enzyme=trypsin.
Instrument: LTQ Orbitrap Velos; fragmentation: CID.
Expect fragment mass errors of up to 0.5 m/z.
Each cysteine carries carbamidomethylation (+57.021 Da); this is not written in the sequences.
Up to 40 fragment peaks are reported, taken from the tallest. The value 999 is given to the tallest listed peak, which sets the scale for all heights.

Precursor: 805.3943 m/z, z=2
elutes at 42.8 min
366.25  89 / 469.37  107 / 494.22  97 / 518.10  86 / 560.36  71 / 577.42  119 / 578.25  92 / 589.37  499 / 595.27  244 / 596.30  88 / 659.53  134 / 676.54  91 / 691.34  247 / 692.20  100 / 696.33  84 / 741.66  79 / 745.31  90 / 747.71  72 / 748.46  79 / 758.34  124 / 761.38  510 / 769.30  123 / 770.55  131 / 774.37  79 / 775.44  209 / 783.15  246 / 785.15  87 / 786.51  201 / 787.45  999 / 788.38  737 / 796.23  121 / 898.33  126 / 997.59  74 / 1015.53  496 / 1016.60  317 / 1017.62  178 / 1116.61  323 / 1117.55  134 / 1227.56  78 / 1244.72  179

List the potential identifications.
DLHQTPELSNQEAK [high, 99%]

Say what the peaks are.
366.25: b3
494.22: b4
577.42: b5-H2O
589.37: y5
595.27: b5
596.30: b5+i
676.54: y6
691.34: y12²⁺
747.71: y13²⁺
796.23: p-H2O²⁺
997.59: y9-H2O
1015.53: y9
1016.60: y9+i
1116.61: y10
1227.56: y11-NH3
1244.72: y11